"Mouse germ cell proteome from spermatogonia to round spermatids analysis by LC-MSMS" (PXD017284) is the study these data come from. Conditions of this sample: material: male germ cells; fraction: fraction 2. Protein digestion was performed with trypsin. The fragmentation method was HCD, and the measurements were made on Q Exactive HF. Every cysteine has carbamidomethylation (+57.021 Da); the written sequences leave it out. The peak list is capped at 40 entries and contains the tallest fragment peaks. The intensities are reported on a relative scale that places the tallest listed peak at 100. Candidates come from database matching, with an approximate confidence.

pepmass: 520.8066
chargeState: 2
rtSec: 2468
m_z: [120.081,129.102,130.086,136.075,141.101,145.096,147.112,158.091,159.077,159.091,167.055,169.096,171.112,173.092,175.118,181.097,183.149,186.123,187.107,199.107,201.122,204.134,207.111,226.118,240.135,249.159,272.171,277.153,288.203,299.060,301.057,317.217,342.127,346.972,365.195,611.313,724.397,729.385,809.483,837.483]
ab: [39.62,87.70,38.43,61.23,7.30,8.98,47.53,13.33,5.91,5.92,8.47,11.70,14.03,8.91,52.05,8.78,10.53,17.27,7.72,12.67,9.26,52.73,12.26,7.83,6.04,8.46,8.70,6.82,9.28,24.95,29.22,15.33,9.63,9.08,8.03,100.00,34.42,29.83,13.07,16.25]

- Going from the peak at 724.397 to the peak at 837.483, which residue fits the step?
  The spacing comes out at 113.086. That corresponds to leucine or isoleucine (L/I), residue mass 113.084.

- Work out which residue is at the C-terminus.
  The residue is lysine (K).

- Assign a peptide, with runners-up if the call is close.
  1. RIPEDILGK (99%)

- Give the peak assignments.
  611.313 b5; 129.102 y1-H2O; 204.134 y2; 147.112 y1; 130.086 y1-NH3; 724.397 b6; 186.123 y2-H2O; 837.483 b7; 317.217 y3; 809.483 a7; 342.127 PED internal; 187.107 y2-NH3; 240.135 b4-NH3++

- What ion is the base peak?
  The ion b5 gives the peak at m/z 611.313; it corresponds to the first 5 residues (RIPED), charge 1+.

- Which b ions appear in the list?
  b5, b6 and b7.

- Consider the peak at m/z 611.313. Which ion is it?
  Assignment for m/z 611.313: b5, i.e. the first 5 residues (RIPED), charge 1+.

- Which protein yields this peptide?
  Dual specificity mitogen-activated protein kinase kinase 2 (Map2k2, Q63932), residues 164 to 172.